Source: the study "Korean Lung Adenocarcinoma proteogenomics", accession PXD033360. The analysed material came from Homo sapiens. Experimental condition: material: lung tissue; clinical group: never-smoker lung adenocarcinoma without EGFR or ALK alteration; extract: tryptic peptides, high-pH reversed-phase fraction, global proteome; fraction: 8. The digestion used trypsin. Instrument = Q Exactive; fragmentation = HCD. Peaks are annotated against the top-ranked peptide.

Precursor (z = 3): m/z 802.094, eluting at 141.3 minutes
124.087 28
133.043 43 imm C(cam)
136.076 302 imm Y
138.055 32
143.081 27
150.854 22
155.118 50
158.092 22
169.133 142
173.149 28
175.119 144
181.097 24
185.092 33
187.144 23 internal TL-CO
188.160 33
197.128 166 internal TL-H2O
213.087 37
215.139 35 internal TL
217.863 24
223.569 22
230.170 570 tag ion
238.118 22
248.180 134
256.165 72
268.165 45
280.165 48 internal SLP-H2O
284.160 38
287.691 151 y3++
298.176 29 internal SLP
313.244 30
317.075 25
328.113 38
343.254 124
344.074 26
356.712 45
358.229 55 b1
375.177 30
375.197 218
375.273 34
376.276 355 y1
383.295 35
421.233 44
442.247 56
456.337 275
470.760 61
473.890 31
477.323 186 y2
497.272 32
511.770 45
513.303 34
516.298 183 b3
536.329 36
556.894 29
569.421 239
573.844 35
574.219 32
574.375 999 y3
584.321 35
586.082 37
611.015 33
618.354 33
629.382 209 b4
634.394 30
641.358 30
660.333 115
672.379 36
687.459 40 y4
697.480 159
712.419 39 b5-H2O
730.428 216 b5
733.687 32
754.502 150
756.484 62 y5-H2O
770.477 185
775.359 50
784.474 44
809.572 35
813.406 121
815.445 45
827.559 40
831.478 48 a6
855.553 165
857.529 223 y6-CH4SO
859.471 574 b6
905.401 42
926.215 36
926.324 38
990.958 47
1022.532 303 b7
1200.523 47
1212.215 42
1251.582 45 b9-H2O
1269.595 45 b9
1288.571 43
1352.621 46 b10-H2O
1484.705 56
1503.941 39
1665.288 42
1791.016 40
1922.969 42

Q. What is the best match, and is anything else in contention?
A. [TMT6plex]-QGTLTEYC[Carbamidomethyl]STLM[Oxidation]SLPTK[TMT6plex] 0.90

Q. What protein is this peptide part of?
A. Putative neutrophil cytosol factor 1C (NCF1C, A8MVU1), residues 67 to 83 (not unique: other genes encoding it, 1).

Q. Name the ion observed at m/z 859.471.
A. The peak at m/z 859.471 is assigned to b6, which represents the first 6 residues (QGTLTE), charge 1+.

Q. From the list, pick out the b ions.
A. b1, b3, b4, b5, b6, b7 and b9.

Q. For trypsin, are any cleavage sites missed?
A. There are none.